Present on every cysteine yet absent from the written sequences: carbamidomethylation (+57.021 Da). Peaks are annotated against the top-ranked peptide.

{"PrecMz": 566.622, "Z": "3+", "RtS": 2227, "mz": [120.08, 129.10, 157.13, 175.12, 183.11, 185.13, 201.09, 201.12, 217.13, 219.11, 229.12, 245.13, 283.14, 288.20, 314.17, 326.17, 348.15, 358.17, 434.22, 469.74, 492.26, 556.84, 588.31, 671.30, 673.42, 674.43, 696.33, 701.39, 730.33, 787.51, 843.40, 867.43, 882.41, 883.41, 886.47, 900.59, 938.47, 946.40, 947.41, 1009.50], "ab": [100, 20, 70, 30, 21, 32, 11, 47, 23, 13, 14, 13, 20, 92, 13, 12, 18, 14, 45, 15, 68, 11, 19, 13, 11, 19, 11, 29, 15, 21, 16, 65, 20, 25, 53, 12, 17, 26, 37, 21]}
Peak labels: y6 at 671.30; y8 +PV at 867.43; y8(2+) at 434.22; y9 +A at 938.47; y9(2+) at 469.74; y10 +A at 1009.50; b2 +EV at 229.12; y1-H2O at 129.10; b3-H2O at 358.17; a2 at 201.12; int AEI at 314.17; int PVE at 326.17; int FAE at 348.15; imm. F at 120.08
Top hit: EVFAEIAAPVENSHGK (confidence 90%)
PTMs: none | Calculated monoisotopic mass: 1696.8420 Da | Matched intensity: 36% | Bonds covered: 5 of 15 | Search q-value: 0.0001 | Protein: L-lactate dehydrogenase (ldh-1, Q27888) | Protein positions: 7-22 | Organism: Caenorhabditis elegans | Measured neutral mass: 1696.844 Da | Stretches of unproven order: E1-V2, F3-I6, P9-V10, E11-K16

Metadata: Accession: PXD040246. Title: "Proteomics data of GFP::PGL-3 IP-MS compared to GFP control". The sample comes from Caenorhabditis elegans. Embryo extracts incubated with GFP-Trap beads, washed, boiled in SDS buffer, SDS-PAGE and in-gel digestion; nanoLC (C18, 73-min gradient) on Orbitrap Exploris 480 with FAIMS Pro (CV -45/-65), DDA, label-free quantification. Conditions of this sample: material: embryos; treatment: heat stress (26 °C); extract: GFP-Trap immunoprecipitation. Protein digestion was performed with trypsin. Instrument = Orbitrap Exploris 480; fragmentation = HCD.